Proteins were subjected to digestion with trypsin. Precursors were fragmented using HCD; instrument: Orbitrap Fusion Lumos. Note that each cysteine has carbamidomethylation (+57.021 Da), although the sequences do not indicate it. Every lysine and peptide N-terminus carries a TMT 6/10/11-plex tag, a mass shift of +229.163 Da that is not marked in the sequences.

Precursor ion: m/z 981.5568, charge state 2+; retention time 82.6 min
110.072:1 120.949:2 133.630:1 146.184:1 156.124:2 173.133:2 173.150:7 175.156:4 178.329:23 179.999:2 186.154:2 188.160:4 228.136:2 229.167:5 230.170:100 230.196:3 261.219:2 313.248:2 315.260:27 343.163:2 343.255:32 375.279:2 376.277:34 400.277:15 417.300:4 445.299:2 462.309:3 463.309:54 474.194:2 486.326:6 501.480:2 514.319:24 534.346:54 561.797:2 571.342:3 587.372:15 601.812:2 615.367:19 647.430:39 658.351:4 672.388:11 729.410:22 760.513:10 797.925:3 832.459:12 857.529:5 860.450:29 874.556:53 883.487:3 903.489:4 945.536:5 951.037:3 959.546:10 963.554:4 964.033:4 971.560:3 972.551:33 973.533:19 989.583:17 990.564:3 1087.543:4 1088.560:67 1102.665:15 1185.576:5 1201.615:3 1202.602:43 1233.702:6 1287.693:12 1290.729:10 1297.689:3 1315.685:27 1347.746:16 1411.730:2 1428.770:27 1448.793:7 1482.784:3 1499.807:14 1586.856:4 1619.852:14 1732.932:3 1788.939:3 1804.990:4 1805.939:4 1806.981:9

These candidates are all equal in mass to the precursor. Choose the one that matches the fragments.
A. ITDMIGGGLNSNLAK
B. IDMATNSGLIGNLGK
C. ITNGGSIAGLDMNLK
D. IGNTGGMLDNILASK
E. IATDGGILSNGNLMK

Option: D; peptide: IGNTGGMLDNILASK. Matching the b and y ions to the spectrum gives 4 for A, 4 for B, 8 for C, 27 for D and 4 for E.

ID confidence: high
Annotation:
* 230.170 = whole tag
* 1088.560 = b9
* 534.346 = y3
* 463.309 = y2
* 874.556 = y6
* 1202.602 = b10
* 647.430 = y4
* 376.277 = y1
* 972.551 = p-H2O^2
* 343.255 = b1
* 860.450 = b7
* 315.260 = a1
* 1315.685 = b11
* 1428.770 = b12
* 514.319 = b3
* 729.410 = b6
* 615.367 = b4
* 973.533 = b8
* 989.583 = y7
* 1347.746 = y11
* 1102.665 = y8
* 587.372 = a4
* 400.277 = b2
* 1499.807 = b13
* 1619.852 = y14
* 832.459 = a7
* 1287.693 = a11
* 672.388 = b5
* 760.513 = y5
* 1290.729 = y10
* 1448.793 = y12
* 486.326 = a3
* 1233.702 = y9
* 857.529 = y6-NH3
* 1185.576 = b10-NH3
* 945.536 = a8
* 1586.856 = b14
* 1482.784 = b13-NH3
* 1297.689 = b11-H2O
* 445.299 = y2-H2O
* 1411.730 = b12-NH3
* 343.163 = LDN internal
* 228.136 = NI internal